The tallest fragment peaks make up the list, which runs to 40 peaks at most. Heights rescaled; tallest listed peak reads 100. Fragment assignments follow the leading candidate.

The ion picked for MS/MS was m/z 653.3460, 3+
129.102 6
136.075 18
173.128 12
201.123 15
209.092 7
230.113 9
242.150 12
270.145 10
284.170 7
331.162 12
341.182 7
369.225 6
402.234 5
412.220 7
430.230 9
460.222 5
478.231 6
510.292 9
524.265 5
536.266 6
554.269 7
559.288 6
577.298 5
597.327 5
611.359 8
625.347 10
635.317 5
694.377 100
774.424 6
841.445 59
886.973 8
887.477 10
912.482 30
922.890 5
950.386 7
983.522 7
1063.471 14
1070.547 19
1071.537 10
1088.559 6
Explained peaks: 694.377 = y12-NH3²⁺, 136.075 = imm Y, 242.150 = internal-IGA, 887.477 = y15²⁺ isotope, 1071.537 = b10, 886.973 = y15²⁺, 611.359 = y5, 554.269 = b5, 536.266 = b10²⁺, 774.424 = y6, 369.225 = y3
Candidate: ANPDRFEIGAIYNKPPR
Confidence: 0.90
Elemental formula: C88H136N26O25 | Bond coverage: 6 of 16 | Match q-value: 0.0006 | Observed mass: 1957.016 Da

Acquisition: Sample conditions: organism: Saccharomyces cerevisiae. The digesting enzyme was trypsin. Fragmentation: HCD.